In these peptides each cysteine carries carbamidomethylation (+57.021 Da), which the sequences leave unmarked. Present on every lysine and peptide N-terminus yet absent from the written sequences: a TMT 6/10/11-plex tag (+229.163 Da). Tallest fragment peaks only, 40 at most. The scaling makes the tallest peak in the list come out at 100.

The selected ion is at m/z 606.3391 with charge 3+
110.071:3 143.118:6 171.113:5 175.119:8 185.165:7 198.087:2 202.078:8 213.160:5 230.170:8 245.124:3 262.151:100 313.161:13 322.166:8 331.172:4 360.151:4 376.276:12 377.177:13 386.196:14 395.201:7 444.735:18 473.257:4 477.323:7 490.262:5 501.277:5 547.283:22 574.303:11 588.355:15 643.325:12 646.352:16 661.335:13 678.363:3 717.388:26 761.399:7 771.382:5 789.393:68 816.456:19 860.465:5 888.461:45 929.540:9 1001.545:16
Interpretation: ENTSQVLVAVGLN[Deamidated]SR (99%)
Share of listed intensity explained: 79% | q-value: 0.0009 | Source protein: Glyoxalase/bleomycin resistance/extradiol dioxygenase family protein (EU348_09745, A0A411DM59)
Matched peaks: internal VA-CO at 143.118; internal VA at 171.113; y1+ at 175.119; internal VL-CO at 185.165; internal VL at 213.160; tag ion at 230.170; y2-NH3+ at 245.124; y2+ at 262.151; y3-NH3+ at 360.151; y3+ at 377.177; b2+ at 473.257; y4+ at 490.262; y5+ at 547.283; b3+ at 574.303; b4-H2O+ at 643.325; y6+ at 646.352; b4+ at 661.335; y7+ at 717.388; a5+ at 761.399; b5-H2O+ at 771.382; b5+ at 789.393; y8+ at 816.456; a6+ at 860.465; b6+ at 888.461; y9+ at 929.540; b7+ at 1001.545

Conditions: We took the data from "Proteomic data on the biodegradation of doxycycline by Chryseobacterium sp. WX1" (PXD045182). The biological material was derived from Chryseobacterium sp. P567. Recorded for this sample: strain: WX1; material: cells; time: 24 h; medium: doxycycline degradation medium. The proteins had been digested by trypsin. For these measurements the instrument was Orbitrap Exploris 480 and fragmentation was done by HCD.